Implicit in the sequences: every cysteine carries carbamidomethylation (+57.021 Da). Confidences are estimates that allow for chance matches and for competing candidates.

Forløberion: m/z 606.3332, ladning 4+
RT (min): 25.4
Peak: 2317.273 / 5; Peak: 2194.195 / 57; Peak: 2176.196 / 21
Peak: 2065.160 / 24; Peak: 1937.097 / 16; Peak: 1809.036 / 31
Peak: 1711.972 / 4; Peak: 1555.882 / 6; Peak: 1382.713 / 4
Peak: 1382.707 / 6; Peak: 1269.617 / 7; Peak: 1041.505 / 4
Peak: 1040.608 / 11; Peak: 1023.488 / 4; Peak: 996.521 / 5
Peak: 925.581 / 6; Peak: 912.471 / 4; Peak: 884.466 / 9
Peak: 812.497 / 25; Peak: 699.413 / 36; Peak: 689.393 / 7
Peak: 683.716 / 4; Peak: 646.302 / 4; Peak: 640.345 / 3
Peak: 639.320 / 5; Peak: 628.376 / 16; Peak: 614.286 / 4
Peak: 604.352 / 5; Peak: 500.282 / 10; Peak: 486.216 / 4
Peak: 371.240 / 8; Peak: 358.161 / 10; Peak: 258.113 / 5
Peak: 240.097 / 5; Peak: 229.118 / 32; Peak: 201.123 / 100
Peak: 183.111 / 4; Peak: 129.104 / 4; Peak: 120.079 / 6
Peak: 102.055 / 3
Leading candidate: DLEQQPRPYAAIDLIAKEPVR [0.99]
Modifications: none
Elemental formula: C108H176N30O33
Precursor error: +0.9 ppm
Neutral mass: 2421.304 Da
Peak labels: E immonium 102.06; a2 201.12; b2 229.12; b3 358.16; y3 371.24; b4 486.22; y4 500.28; y11-NH3++ 604.35; y5 628.38; y6 699.41; y7 812.50; y8 925.58; y9 1040.61; b11 1269.62; b12 1382.71; y14 1555.88; y15 1711.97; y16 1809.04; y17 1937.10; y18 2065.16; y19-H2O 2176.20; y19 2194.20

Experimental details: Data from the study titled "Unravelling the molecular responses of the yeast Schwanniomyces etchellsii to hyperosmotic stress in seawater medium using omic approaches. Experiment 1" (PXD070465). Sample conditions: organism: Schwanniomyces etchellsii; strain: CECT 11406; material: yeast cells. The digest was prepared with trypsin. Acquired on TripleTOF 6600+.